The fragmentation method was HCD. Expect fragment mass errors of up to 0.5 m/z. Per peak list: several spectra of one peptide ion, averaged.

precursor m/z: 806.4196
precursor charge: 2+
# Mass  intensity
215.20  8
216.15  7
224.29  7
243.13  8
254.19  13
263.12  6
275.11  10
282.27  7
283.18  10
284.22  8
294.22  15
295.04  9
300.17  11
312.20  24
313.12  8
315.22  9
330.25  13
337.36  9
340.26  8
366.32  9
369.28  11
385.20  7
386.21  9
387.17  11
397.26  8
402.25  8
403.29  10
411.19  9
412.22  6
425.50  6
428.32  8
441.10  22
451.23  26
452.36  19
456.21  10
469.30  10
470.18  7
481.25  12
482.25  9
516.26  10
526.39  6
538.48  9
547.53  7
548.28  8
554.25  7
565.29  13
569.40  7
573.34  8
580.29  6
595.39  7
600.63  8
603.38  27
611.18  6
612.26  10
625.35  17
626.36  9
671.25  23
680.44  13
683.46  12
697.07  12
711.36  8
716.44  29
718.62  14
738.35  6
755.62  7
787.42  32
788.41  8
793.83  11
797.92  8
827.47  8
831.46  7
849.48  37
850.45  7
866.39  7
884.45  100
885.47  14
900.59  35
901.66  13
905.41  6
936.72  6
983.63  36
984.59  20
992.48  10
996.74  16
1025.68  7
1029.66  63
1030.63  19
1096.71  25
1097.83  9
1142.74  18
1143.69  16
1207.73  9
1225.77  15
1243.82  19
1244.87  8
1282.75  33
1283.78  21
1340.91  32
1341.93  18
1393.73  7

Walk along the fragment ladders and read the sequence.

Taking the precursor at m/z 806.4196 with its charge of 2+, we get a neutral mass of 1610.825 Da.

y ladder (C-terminus first), start = water + proton (19.018):
y? 337.36: +318.34 = a gap, not read here
y? 452.36: +115.00 = D
y? 565.29: +112.93 = L/I
y? 680.44: +115.15 = D
y? 827.47: +147.03 = F
y? 884.45: +56.98 = G
y? 983.63: +99.18 = V
y? 1096.71: +113.08 = L/I
y? 1225.77: +129.06 = E
y? 1282.75: +56.98 = G
Beyond the last y ion, up to the whole peptide (MH+): 329.08 = a gap, not read here

b series, N-terminal end first, starting from the mass of a proton (1.007):
b? 330.25: +329.24 = a gap, not read here
b? 387.17: +56.92 = G
b? 516.26: +129.09 = E

Partial sequence: <gap 329.24>GELVGFDLD<gap 318.34>. L is written for L/I.

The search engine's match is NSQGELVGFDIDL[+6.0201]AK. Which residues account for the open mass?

The gap of 329.24 is NSQ, calculated 329.134.
The gap of 318.34 is L[+6.0201]AK, calculated 318.236.
Total: 1610.825 Da calculated, 1610.825 Da from the precursor.

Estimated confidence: near certain, 99%
Assignments:
884.45 y8
983.63 y9
1282.75 y12
1096.71 y10
312.20 b3-18
1283.78 y12 13C
984.59 y9 13C
452.36 y4
1225.77 y11
885.47 y8 13C
330.25 b3
565.29 y5
680.44 y6
369.28 b4-18
387.17 b4
516.26 b5
612.26 b6-17
1097.83 y10 13C
1207.73 y11-18
337.36 y3
711.36 b7-17
827.47 y7
547.53 y5-18
1393.73 y13-17